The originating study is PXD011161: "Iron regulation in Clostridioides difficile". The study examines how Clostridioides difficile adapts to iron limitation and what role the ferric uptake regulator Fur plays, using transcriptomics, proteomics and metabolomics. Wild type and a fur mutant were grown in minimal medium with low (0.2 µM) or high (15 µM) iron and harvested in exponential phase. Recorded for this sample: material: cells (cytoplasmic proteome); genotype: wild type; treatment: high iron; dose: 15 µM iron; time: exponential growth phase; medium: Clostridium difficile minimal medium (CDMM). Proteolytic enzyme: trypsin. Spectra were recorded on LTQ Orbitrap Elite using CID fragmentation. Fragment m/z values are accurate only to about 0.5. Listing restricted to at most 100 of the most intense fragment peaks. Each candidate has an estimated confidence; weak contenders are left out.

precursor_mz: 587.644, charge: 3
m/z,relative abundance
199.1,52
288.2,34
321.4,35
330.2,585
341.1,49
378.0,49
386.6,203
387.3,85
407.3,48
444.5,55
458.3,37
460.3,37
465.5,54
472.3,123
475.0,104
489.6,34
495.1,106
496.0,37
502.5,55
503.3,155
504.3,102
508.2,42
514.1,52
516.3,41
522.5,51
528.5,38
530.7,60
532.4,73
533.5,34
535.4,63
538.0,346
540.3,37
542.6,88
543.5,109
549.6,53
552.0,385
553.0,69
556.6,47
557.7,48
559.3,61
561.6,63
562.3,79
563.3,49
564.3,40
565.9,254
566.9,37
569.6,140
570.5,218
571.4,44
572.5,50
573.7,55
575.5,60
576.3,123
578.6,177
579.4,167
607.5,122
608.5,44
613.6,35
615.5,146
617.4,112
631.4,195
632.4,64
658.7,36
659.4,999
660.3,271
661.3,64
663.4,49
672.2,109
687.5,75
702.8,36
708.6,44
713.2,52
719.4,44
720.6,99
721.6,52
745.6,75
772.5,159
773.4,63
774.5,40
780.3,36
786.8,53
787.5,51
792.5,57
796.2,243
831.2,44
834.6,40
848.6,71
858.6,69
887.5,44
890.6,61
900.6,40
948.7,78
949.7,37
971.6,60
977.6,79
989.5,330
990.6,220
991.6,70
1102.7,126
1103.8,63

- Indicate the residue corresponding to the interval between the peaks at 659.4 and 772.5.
  The match is leucine or isoleucine (L/I): gap 113.1, residue mass 113.1.

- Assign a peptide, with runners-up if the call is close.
  AVTFLVSDGVLPSNEGR (99%)

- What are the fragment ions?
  {"y5": 562.3, "y6": 659.4, "y6++": 330.2, "y7": 772.5, "y11++": 565.9, "y12++": 615.5, "y13++": 672.2, "y14++": 745.6, "y15++": 796.2, "b5": 532.4, "b6": 631.4, "b9": 890.6, "b10": 989.5, "b10++": 495.1, "b11": 1102.7, "b11++": 552.0, "b5 M+1": 533.5, "b6 M+1": 632.4, "y6 M+1": 660.3, "y7 M+1": 773.4, "b10 M+1": 990.6, "b11 M+1": 1103.8}

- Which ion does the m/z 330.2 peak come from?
  What appears at m/z 330.2 is y6++, namely the last 6 residues (PSNEGR), charge 2+.

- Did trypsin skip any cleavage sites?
  It has none.

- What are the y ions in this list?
  y5, y6, y7, y11, y12, y13, y14 and y15.

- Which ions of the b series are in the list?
  b5, b6, b9, b10 and b11.